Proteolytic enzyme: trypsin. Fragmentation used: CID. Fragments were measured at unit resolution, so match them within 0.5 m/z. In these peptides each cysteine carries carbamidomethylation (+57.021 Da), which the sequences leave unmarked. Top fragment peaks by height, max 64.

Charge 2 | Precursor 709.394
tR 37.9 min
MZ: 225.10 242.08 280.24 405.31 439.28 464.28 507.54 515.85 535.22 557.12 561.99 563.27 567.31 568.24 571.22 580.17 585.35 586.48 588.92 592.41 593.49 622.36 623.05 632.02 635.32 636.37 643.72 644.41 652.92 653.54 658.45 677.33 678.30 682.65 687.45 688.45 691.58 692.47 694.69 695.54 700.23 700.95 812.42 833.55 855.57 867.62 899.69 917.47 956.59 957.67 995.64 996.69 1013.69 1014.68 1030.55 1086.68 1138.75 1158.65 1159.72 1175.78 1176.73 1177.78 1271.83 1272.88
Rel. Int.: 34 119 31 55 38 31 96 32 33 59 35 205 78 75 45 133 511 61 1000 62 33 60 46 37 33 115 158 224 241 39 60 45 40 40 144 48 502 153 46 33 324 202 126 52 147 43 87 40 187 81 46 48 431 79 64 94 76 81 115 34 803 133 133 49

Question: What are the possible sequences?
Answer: IQYGGSVKPNNIK
Reliability: 99%

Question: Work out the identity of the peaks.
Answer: y5 at 585.35 | y7 +VK at 812.42 | y8 +S at 899.69 | y9 +G at 956.59 | y10 +G at 1013.69 | y10++ at 507.54 | y11 +Y at 1176.73 | y11++ at 588.92 | y12++ +Q at 652.92 | b2 +IQ at 242.08 | b3 +Y at 405.31 | b8 at 833.55 | b11 +PNN at 1158.65 | b12 +I at 1271.83 | b12++ at 636.37 | y5-H2O at 567.31 | y10-H2O at 995.64 | y10-NH3 at 996.69 | y11-NH3 at 1159.72 | b2-NH3 at 225.10 | b7-H2O at 687.45 | y11-H2O++ or b11++ at 580.17 | prec-H2O++ at 700.23 | y5 isotope at 586.48 | y9 isotope at 957.67 | y10 isotope at 1014.68 | y11 isotope at 1177.78 | b12 isotope at 1272.88

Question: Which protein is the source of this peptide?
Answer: Triosephosphate isomerase (tpiA, A6QF83), residues 210 to 222.